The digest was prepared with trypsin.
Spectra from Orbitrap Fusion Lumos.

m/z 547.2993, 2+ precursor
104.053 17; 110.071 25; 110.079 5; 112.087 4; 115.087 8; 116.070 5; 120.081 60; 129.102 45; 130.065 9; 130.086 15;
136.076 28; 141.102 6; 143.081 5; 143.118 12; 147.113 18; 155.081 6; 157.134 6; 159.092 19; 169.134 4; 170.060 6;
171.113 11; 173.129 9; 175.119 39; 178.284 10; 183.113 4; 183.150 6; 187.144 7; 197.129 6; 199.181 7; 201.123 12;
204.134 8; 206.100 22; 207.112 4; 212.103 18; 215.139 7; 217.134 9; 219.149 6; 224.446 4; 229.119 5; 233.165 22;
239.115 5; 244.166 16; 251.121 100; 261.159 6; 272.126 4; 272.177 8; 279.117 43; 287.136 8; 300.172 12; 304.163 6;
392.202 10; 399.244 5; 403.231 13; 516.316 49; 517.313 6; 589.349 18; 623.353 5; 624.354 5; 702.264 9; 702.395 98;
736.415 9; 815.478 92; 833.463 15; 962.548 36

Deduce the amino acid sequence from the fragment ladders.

Charge 2+ and m/z 547.2993 put the neutral mass of the precursor at 1092.584 Da.

y series (read from the C-terminus; start 19.018, water plus a proton):
y1 175.119: +156.101 = R
y2 304.163: +129.044 = E
y3 403.231: +99.068 = V
y4 516.316: +113.085 = L/I
y5 702.395: +186.079 = W
y6 815.478: +113.083 = L/I
y7 962.548: +147.070 = F
Going from the last y ion to the whole peptide (MH+): 131.04 = M

Series: b; read from: N-terminus; start: a proton (1.007):
b2 279.117: +278.110 = tentatively D + Y, or F + M, order unknown
b3 392.202: +113.085 = L/I

The matching sequence is MFLWLVER, which has a calculated mass of 1092.579 Da. The masses do not tell L from I, so that choice is not read from the ladders.

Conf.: almost certain
Peaks accounted for:
251.121: a2
702.395: y5
815.478: y6
120.081: immonium F
516.316: y4
279.117: b2
175.119: y1
962.548: y7
233.165: internal FL-CO
159.092: immonium W
104.053: immonium M
403.231: y3
300.172: internal LW
201.123: internal VE-CO
392.202: b3
287.136: y2-NH3
272.177: internal LW-CO
261.159: internal FL
304.163: y2
229.119: internal VE
112.087: immonium R-NH3